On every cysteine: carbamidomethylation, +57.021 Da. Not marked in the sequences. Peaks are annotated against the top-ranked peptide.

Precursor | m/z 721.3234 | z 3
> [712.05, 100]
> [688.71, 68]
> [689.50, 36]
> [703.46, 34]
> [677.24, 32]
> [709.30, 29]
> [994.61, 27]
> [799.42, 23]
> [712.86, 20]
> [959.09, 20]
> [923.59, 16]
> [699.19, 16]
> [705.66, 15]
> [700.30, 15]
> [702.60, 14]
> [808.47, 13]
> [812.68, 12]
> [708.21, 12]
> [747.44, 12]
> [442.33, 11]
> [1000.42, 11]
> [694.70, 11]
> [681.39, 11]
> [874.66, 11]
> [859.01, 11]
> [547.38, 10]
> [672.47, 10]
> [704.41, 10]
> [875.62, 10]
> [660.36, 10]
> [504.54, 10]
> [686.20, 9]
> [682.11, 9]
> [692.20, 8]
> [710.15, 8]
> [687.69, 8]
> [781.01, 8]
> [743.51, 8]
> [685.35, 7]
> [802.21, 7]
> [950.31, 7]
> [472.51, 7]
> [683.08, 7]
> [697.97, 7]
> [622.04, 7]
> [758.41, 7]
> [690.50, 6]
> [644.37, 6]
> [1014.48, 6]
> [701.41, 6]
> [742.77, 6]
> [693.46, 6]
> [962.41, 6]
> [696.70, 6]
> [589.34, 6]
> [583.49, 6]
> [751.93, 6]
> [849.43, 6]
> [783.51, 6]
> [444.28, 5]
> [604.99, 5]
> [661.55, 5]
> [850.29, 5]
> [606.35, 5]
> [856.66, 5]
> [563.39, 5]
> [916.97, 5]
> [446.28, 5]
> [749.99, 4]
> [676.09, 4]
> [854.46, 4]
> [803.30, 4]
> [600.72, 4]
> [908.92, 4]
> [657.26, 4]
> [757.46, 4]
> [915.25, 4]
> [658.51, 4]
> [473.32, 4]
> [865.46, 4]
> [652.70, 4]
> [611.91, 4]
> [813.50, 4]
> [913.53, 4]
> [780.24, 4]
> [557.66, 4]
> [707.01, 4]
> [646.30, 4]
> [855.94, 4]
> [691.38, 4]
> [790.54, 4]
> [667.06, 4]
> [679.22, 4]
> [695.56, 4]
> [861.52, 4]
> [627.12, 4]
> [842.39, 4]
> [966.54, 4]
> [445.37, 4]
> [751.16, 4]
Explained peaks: 446.28 (y4), 547.38 (y5 +T), 660.36 (y6 +L), 747.44 (y7 +S), 962.41 (y9 +SQ), 1014.48 (b9), 708.21 (b13²⁺), 808.47 (b15²⁺ +SL), 859.01 (b16²⁺ +T), 923.59 (b17²⁺ +E), 959.09 (b18²⁺ +A), 994.61 (b19²⁺ +A), 799.42 (b15-H2O²⁺), 661.55 (y6 13C)
Proposed peptide: CEHTMVNAAGESQSLTEAAR (confident)
Elemental formula: C85H140N28O34S2; Error: -2.1 ppm; Matched intensity: 17%; Cleavages seen: 9 of 19; Neutral mass: 2160.948 Da; Stretches of unproven order: C1-A9, G10-E11, S12-Q13

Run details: Biological source: Magallana gigas. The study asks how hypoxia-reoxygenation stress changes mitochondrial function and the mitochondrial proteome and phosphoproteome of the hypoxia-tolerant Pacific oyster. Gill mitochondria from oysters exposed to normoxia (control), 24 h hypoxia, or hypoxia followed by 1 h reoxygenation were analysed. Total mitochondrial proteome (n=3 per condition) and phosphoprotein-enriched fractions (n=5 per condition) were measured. The sample: material: gill mitochondria; extract: phosphoprotein-enriched mitochondrial proteins. The proteins had been digested by trypsin. Fragment m/z values are accurate only to about 0.5.